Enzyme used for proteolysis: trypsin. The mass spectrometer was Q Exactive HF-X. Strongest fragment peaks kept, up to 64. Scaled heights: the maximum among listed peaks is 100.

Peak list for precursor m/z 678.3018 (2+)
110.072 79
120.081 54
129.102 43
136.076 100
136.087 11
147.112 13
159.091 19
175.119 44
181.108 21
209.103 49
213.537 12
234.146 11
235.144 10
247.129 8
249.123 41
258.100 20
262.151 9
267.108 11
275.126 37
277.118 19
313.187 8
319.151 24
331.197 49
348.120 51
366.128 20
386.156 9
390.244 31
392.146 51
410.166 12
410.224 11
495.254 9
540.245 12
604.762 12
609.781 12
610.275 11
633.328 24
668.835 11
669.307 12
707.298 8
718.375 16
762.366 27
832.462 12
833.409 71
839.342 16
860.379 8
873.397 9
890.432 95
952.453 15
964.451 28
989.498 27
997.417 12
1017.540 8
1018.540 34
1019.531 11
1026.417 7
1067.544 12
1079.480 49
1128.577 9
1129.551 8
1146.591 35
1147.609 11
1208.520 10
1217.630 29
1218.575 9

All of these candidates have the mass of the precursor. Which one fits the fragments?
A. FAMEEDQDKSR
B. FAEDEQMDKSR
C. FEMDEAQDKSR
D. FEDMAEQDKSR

Candidate D. b and y ions that find a matching peak: 6 for A, 5 for B, 10 for C and 13 for D.

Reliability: 0.99
Annotated peaks: 175.119 y1, 262.151 y2, 390.244 y3, 633.328 y5, 762.366 y6, 833.409 y7, 964.451 y8, 1079.480 y9, 540.245 y9++, 1208.520 y10, 604.762 y10++, 277.118 b2, 392.146 b3, 249.123 a2, 120.081 imm. F